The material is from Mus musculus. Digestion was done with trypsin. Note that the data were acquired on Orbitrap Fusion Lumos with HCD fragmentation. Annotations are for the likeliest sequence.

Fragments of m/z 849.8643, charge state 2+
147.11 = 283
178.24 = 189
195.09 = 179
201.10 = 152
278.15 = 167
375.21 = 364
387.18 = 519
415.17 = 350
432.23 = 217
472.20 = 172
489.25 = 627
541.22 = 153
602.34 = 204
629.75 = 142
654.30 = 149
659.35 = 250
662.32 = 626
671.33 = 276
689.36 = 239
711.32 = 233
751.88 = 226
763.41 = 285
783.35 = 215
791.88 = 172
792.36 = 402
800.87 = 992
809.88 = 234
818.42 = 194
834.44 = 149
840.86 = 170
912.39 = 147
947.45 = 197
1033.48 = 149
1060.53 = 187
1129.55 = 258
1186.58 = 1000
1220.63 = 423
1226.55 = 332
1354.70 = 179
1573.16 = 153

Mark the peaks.
y1 (147.11); y2 (278.15); y3 (375.21); y4 (432.23); y5 (489.25); y6 (602.34); y7 (689.36); y8 (818.42); y9 (947.45); y10 (1060.53); y13 2+ (711.32); b4 (415.17); y11-H3PO4 (1129.55); y12-H3PO4 (1186.58); y13-H3PO4 2+ (662.32); b6-H3PO4 (541.22); b7-H3PO4 (654.30); b8-H3PO4 (783.35); b9-H3PO4 (912.39); b13-H3PO4 (1226.55); a4 (387.18); prec-H3PO4 2+ (800.87); prec-H2O 2+ (840.86); int HG (195.09)

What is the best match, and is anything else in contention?
  GGYHGS(+79.97)LEESLGGPMK 0.99

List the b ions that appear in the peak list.
b4.

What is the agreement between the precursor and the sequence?
Since the calculated m/z is 849.8633, the error works out to +1.2 ppm.

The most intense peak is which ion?
m/z 1186.58 = y12-H3PO4; the last 12 residues (GSLEESLGGPMK), charge 1+ after loss of phosphoric acid.

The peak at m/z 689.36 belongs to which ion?
m/z 689.36 represents y7, namely the last 7 residues (SLGGPMK), charge 1+.